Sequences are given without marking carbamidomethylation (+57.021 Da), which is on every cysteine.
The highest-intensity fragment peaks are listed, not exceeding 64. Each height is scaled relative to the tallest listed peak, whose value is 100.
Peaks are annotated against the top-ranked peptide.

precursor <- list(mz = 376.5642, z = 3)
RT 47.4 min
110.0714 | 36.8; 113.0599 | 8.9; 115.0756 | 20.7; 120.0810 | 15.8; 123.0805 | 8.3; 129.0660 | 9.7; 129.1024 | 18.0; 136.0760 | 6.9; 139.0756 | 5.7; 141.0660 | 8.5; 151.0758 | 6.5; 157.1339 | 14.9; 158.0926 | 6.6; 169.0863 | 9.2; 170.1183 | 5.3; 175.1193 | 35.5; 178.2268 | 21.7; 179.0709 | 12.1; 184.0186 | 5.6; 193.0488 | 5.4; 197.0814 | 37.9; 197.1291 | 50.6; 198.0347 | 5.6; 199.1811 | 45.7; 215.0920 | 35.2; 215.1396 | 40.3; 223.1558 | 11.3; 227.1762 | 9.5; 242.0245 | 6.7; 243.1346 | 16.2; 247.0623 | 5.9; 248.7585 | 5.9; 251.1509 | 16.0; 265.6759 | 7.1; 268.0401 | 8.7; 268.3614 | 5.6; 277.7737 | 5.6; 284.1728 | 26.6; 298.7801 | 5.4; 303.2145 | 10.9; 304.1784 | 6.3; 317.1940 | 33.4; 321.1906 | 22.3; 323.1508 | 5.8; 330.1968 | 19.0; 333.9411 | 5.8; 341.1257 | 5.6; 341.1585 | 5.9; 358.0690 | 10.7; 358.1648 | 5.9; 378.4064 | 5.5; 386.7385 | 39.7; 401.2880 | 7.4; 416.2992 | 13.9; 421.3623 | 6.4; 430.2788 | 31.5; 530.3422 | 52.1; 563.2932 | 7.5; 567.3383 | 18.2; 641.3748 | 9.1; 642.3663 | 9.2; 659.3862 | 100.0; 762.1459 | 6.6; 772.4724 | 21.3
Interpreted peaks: 659.3862 is y5, 530.3422 is y4, 215.1396 is a2, 386.7385 is y6^2, 175.1193 is y1, 321.1906 is y5-H2O^2, 772.4724 is y6, 330.1968 is y5^2, 243.1346 is b2, 416.2992 is y3, 303.2145 is y2, 641.3748 is y5-H2O, 265.6759 is y4^2, 158.0926 is y1-NH3
Sequence: ELLIENIKR, high, 99%
Modified residues: none
Formula: C50H90N14O15
Precursor error: -0.2 ppm
From protein: Protein transport protein SEC7, putative (PBANKA_1306800, A0A509ARA7)
Location: 2061-2069
Organism: Plasmodium berghei
Measured neutral mass: 1126.671 Da
Residues whose order the peaks leave open: E1-L2

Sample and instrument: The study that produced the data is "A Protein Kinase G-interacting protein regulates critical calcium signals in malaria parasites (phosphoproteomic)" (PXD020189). Sample organism: Plasmodium berghei ANKA. Experimental condition: strain: ANKA. The digesting enzyme was trypsin. Source instrument: Orbitrap Fusion Lumos.